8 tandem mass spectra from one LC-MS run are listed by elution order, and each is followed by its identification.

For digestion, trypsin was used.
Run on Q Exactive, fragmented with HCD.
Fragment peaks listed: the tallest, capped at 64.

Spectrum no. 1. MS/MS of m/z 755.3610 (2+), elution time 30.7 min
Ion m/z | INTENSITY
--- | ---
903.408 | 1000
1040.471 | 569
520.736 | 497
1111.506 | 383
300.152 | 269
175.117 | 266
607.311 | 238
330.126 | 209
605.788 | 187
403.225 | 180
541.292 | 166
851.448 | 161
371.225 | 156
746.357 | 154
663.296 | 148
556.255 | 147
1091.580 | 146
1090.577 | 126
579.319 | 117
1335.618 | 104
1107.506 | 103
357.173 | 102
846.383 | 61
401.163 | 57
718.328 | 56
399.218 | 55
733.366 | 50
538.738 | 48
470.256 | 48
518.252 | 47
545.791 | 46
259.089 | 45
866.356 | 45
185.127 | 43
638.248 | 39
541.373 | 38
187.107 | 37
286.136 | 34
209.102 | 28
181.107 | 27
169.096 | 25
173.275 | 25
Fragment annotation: 175.12 (y1 +R); 403.23 (y3 +ID); 518.25 (y4 +D); 718.33 (y6 +AE); 846.38 (y7 +Q); 903.41 (y8 +G); 1040.47 (y9 +H); 520.74 (y9²⁺); 1111.51 (y10 +A); 556.26 (y10²⁺); 605.79 (y11²⁺ +V); 663.30 (y12²⁺ +D); 185.13 (b2 +LA); 300.15 (b3 +D); 399.22 (b4 +V); 470.26 (b5 +A); 607.31 (b6 +H); 1107.51 (b11); 1335.62 (b13 +ID); 371.23 (a4); 579.32 (a6); 746.36 (precursor-H2O²⁺); 181.11 (internal AH-CO); 209.10 (internal AH); 286.14 (internal ADV); 357.17 (internal ADVA)
Top hit: LADVAHGQAEDIDR
How sure: very likely
Close rivals: none in contention
Matched intensity: 80%; Neutral mass: 1508.707 Da; Stretches of unproven order: L1-A2, A9-E10, I12-D13

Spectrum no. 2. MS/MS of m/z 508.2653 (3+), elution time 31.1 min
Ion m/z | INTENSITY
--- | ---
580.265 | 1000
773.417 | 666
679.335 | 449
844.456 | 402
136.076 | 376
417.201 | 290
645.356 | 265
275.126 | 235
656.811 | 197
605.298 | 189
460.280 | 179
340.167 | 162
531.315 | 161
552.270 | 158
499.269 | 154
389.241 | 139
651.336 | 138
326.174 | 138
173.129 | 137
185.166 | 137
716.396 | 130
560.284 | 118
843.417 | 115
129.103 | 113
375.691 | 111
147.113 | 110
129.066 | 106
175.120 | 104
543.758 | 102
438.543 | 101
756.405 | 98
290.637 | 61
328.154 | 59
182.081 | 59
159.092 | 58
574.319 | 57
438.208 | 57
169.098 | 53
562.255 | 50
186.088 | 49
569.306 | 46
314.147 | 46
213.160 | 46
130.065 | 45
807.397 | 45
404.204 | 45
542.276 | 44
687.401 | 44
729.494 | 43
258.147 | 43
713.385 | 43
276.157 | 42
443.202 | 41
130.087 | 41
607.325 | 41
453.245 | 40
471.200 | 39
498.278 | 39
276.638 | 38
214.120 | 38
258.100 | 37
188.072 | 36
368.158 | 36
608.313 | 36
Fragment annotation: 147.11 (y1 +K); 276.16 (y2 +E); 389.24 (y3 +L); 460.28 (y4 +A); 531.32 (y5 +A); 645.36 (y6 +N); 716.40 (y7 +A); 773.42 (y8 +G); 844.46 (y9 +A); 275.13 (b2 +HH); 417.20 (b4 +AA); 580.27 (b5 +Y); 290.64 (b5²⁺); 679.34 (b6 +V); 340.17 (b6²⁺); 375.69 (b7²⁺ +A); 807.40 (b8 +G); 404.20 (b8²⁺); 129.10 (y1-H2O); 130.09 (y1-NH3); 258.15 (y2-H2O); 328.15 (b3-H2O); 562.26 (b5-H2O); 552.27 (a5); 651.34 (a6); 129.07 (internal AG); 186.09 (internal AN); 314.15 (internal AGAN); 136.08 (imm(Y))
Top hit: HHAAYVAGANAALEK
How sure: near certain
Close rivals: none in contention
Matched intensity: 69%; Neutral mass: 1521.774 Da; Stretches of unproven order: none

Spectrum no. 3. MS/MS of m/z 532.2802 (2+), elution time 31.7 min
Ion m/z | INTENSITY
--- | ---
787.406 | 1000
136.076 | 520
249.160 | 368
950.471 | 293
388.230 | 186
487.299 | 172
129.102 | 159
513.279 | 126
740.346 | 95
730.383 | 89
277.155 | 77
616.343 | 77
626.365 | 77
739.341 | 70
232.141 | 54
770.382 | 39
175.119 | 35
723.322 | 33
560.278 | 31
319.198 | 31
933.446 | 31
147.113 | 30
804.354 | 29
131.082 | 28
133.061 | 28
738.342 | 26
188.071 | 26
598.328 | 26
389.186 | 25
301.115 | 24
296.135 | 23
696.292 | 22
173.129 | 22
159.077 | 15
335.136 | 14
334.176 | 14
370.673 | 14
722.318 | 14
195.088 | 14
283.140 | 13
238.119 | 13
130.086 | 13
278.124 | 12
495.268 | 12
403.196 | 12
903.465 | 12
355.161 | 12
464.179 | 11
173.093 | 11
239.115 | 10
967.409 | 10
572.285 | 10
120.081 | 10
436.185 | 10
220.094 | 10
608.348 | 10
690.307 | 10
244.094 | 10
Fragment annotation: 175.12 (y1 +R); 232.14 (y2 +G); 388.23 (y4 +GV); 487.30 (y5 +V); 616.34 (y6 +E); 730.38 (y7 +N); 787.41 (y8 +G); 950.47 (y9 +Y); 277.16 (b2 +IY); 334.18 (b3 +G); 598.33 (y6-H2O); 770.38 (y8-NH3); 933.45 (y9-NH3); 249.16 (a2); 244.09 (internal NE); 301.12 (internal GNE); 335.14 (internal YGN); 464.18 (internal YGNE); 136.08 (imm(Y))
Top hit: IYGNEVGVGR
How sure: near certain
Close rivals: none in contention
Matched intensity: 73%; Neutral mass: 1062.546 Da; Stretches of unproven order: G7-V8

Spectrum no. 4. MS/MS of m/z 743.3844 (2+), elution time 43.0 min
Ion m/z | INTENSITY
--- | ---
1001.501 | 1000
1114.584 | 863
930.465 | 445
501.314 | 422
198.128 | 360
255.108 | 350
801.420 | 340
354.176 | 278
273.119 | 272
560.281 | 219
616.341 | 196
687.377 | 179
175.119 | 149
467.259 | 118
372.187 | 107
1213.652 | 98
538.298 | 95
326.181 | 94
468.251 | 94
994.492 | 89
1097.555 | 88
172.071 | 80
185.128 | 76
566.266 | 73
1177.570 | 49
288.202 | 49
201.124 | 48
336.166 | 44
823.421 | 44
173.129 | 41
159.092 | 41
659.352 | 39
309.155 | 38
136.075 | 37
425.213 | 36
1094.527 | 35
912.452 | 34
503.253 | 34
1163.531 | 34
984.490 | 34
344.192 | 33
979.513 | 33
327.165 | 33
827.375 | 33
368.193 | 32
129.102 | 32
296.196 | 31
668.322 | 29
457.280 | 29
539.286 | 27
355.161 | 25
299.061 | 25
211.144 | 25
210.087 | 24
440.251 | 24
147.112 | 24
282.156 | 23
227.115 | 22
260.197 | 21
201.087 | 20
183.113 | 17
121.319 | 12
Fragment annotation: 175.12 (y1 +R); 288.20 (y2 +I); 501.31 (y5 +GGV); 616.34 (y6 +D); 687.38 (y7 +A); 344.19 (y7²⁺); 801.42 (y8 +N); 930.47 (y9 +E); 1001.50 (y10 +A); 1114.58 (y11 +L); 1213.65 (y12 +V); 172.07 (b2 +GN); 273.12 (b3 +T); 372.19 (b4 +V); 912.45 (y9-H2O); 1097.56 (y11-NH3); 255.11 (b3-H2O); 354.18 (b4-H2O); 355.16 (b4-NH3); 467.26 (b5-H2O); 538.30 (b6-H2O); 539.29 (b6-NH3); 668.32 (b7-NH3); 173.13 (internal TV-CO); 183.11 (internal TV-H2O); 185.13 (internal LA); 201.09 (internal AE); 201.12 (internal TV)
Top hit: GNTVLAENADGGVIR
How sure: near certain
Close rivals: none in contention
Matched intensity: 75%; Neutral mass: 1484.754 Da; Stretches of unproven order: G1-N2, G11-V13

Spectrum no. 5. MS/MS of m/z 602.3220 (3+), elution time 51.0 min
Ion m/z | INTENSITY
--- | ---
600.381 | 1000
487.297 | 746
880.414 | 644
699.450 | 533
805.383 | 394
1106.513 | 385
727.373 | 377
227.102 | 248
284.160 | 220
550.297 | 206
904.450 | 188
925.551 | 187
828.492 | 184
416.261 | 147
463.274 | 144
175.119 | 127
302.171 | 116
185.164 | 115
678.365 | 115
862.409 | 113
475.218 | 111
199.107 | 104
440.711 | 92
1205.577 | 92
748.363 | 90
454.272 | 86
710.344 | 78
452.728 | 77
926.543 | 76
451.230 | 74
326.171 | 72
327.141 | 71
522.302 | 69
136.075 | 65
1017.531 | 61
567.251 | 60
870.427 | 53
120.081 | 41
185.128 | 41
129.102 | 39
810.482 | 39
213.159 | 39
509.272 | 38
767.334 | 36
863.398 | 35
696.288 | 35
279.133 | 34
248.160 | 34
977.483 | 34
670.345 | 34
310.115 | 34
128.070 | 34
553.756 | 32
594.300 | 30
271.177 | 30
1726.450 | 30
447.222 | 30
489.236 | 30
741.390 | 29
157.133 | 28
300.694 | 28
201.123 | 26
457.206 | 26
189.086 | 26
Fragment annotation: 175.12 (y1 +R); 416.26 (y3 +QL); 487.30 (y4 +A); 600.38 (y5 +I); 300.69 (y5²⁺); 699.45 (y6 +V); 828.49 (y7 +E); 925.55 (y8 +P); 463.27 (y8²⁺); 185.13 (b2 +LA); 451.23 (b4 +EH); 550.30 (b5 +V); 880.41 (b8 +QSD); 440.71 (b8²⁺); 489.24 (b9²⁺ +P); 1106.51 (b10 +E); 553.76 (b10²⁺); 1205.58 (b11 +V); 271.18 (y2-NH3); 810.48 (y7-H2O); 454.27 (y8-H2O²⁺); 748.36 (b7-NH3); 862.41 (b8-H2O); 157.13 (a2); 522.30 (a5); 185.16 (internal VI-CO); 199.11 (internal PE-CO); 213.16 (internal VI); 227.10 (internal PE); 326.17 (internal PEV)
Top hit: LAEHVQSDPEVIAQLR
How sure: near certain
Close rivals: none in contention
Matched intensity: 68%; Neutral mass: 1803.944 Da; Stretches of unproven order: L1-A2, E3-H4, Q6-D8, Q14-L15

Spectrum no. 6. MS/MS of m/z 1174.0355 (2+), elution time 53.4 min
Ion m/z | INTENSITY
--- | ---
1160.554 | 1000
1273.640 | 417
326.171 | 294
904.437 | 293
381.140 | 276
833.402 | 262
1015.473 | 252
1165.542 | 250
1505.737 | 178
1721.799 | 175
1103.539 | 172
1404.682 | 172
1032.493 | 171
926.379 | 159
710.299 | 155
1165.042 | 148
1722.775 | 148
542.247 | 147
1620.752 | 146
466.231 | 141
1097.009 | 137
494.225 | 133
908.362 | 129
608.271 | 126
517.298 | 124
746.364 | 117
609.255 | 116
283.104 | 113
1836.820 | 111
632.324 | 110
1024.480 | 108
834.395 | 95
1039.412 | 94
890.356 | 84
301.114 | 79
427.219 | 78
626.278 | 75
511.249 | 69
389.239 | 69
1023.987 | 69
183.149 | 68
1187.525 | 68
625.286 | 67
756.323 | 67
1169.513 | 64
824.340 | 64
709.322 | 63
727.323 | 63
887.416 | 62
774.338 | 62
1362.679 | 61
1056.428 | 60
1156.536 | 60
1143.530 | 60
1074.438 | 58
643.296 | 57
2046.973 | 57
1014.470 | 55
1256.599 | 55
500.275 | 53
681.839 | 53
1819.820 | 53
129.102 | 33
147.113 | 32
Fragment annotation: 147.11 (y1 +K); 389.24 (y3 +LE); 517.30 (y4 +Q); 632.32 (y5 +D); 746.36 (y6 +N); 833.40 (y7 +S); 904.44 (y8 +A); 1032.49 (y9 +Q); 1103.54 (y10 +A); 1160.55 (y11 +G); 1273.64 (y12 +I); 1404.68 (y13 +M); 1505.74 (y14 +T); 1620.75 (y15 +D); 1721.80 (y16 +T); 1836.82 (y17 +D); 2046.97 (y19 +PL); 1023.99 (y19²⁺); 301.11 (b3 +QGD); 511.25 (b5 +PL); 626.28 (b6 +D); 727.32 (b7 +T); 1074.44 (b10 +DTM); 1187.53 (b11 +I); 129.10 (y1-H2O); 500.28 (y4-NH3); 887.42 (y8-NH3); 1015.47 (y9-NH3); 1143.53 (y11-NH3); 1256.60 (y12-NH3); 1819.82 (y17-NH3); 283.10 (b3-H2O); 381.14 (b4-NH3); 494.23 (b5-NH3); 608.27 (b6-H2O); 609.26 (b6-NH3); 709.32 (b7-H2O); 710.30 (b7-NH3); 824.34 (b8-H2O); 926.38 (b9-NH3); 1056.43 (b10-H2O); 1169.51 (b11-H2O); 1165.04 (precursor-H2O²⁺); 326.17 (internal DPL); 427.22 (internal PLDT); 542.25 (internal PLDTD); 643.30 (internal PLDTDT); 1024.48 (y19²⁺ isotope); 1165.54 (precursor-H2O²⁺ isotope)
Top hit: QGDPLDTDTMIGAQASNDQLEK
How sure: near certain
Close rivals: none in contention
Matched intensity: 84%; Neutral mass: 2346.056 Da; Stretches of unproven order: Q1-D3, P4-L5, L20-E21

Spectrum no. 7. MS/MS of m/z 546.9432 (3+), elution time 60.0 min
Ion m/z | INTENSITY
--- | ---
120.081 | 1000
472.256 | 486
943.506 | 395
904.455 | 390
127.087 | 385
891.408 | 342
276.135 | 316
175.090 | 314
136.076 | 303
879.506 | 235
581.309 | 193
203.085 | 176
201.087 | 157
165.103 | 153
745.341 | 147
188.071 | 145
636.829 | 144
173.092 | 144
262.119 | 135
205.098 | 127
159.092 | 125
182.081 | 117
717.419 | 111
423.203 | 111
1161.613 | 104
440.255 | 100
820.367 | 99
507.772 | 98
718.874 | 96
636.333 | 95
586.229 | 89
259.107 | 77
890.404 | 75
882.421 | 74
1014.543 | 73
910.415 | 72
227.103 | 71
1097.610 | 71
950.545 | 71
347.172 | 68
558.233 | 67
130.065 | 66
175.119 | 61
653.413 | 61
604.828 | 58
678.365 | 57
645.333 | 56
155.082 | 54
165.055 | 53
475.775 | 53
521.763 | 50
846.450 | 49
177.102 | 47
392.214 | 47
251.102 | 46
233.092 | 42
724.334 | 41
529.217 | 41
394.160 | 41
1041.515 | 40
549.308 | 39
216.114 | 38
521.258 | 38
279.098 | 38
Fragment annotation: 846.45 (y7); 943.51 (y8 +P); 472.26 (y8²⁺); 1014.54 (y9 +A); 507.77 (y9²⁺); 1161.61 (y10 +F); 581.31 (y10²⁺); 645.33 (y11²⁺ +Q); 718.87 (y12²⁺ +F); 203.09 (b2 +AM); 653.41 (y6-CH4SO); 879.51 (y8-CH4SO); 440.26 (y8-CH4SO²⁺); 950.55 (y9-CH4SO); 475.78 (y9-CH4SO²⁺); 1097.61 (y10-CH4SO); 549.31 (y10-CH4SO²⁺); 636.33 (y11-H2O²⁺); 636.83 (y11-NH3²⁺); 175.09 (a2); 347.17 (internal QFA); 423.20 (internal FQF); 120.08 (imm(F))
Top hit: AMFQFAPEGIM(ox)RPK
How sure: near certain
Close rivals: none in contention
Matched intensity: 47%; Neutral mass: 1637.808 Da; Stretches of unproven order: A1-M2, E8-K14

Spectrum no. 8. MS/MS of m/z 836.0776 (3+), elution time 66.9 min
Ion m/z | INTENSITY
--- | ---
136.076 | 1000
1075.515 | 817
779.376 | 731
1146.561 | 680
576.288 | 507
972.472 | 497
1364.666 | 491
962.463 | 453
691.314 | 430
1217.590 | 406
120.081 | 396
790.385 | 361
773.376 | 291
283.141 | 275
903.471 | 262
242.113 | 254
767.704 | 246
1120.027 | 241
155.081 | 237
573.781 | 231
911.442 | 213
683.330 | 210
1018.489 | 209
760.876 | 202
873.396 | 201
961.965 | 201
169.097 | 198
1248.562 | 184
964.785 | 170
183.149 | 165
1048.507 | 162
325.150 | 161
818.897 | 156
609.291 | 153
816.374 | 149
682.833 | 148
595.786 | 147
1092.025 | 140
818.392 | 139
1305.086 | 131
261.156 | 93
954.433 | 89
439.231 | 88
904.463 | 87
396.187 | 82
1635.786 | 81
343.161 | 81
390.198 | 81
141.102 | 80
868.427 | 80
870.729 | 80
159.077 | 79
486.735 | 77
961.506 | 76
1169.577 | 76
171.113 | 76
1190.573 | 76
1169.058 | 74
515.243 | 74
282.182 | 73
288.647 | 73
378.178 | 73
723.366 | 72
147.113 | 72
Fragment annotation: 439.23 (y3 +TYR); 576.29 (y4 +H); 288.65 (y4²⁺); 691.31 (y5 +D); 790.39 (y6 +V); 903.47 (y7 +L); 1018.49 (y8 +D); 1075.52 (y9 +G); 1146.56 (y10 +A); 573.78 (y10²⁺); 1217.59 (y11 +A); 609.29 (y11²⁺); 1364.67 (y12 +F); 682.83 (y12²⁺); 760.88 (y14²⁺ +GV); 1635.79 (y15 +D); 818.39 (y15²⁺); 911.44 (y17²⁺ +SV); 961.97 (y18²⁺ +T); 1120.03 (y22²⁺); 779.38 (y23³⁺ +P); 171.11 (b2 +VA); 723.37 (y13-H2O²⁺); 141.10 (internal AP-CO); 155.08 (internal PG); 169.10 (internal AP); 242.11 (internal PGS); 343.16 (internal PGST); 515.24 (internal PGSTAT); 120.08 (imm(F)); 136.08 (imm(Y)); 683.33 (y12²⁺ isotope); 818.90 (y15²⁺ isotope); 962.46 (y18²⁺ isotope)
Top hit: VAPGSTATSVDGVFAAGDLVDHTYR
How sure: near certain
Close rivals: none in contention
Matched intensity: 70%; Neutral mass: 2505.211 Da; Stretches of unproven order: V1-A2, G4-A7, S9-V10, G12-V13, T23-R25